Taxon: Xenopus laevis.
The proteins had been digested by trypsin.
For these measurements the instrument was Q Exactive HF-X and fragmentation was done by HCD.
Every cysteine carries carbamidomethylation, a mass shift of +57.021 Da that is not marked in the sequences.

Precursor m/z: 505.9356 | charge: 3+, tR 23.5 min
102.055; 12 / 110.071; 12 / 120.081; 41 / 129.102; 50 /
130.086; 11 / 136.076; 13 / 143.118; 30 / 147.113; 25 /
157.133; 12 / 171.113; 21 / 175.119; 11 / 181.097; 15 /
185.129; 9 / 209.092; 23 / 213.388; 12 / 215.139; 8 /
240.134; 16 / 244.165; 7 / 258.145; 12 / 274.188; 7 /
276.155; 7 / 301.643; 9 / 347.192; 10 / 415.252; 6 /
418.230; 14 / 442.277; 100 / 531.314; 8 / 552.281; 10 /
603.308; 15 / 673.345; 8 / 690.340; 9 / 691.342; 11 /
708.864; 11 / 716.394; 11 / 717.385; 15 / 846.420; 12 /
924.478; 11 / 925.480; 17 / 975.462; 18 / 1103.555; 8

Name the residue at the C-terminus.
K (lysine).

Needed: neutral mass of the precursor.
From (m/z − 1.00728) × 3 we get 1514.785 Da.

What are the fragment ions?
147.113 is y1; 276.155 is y2; 347.192 is y3; 418.230 is y4; 531.314 is y5; 846.420 is y8; 975.462 is y9; 1103.555 is y10; 552.281 is y10^2; 673.345 is y12^2; 708.864 is y13^2; 171.113 is b2; 129.102 is y1-H2O; 130.086 is y1-NH3; 258.145 is y2-H2O; 143.118 is a2; 102.055 is Imm-E

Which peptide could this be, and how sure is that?
VALEKEEADIAAEK (confident, 99%)

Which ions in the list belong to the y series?
y1, y2, y3, y4, y5, y8, y9, y10, y12 and y13.

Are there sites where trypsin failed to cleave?
The sequence shows 1: after K5.

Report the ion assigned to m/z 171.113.
The peak at m/z 171.113 is assigned to b2, which represents the first 2 residues (VA), charge 1+.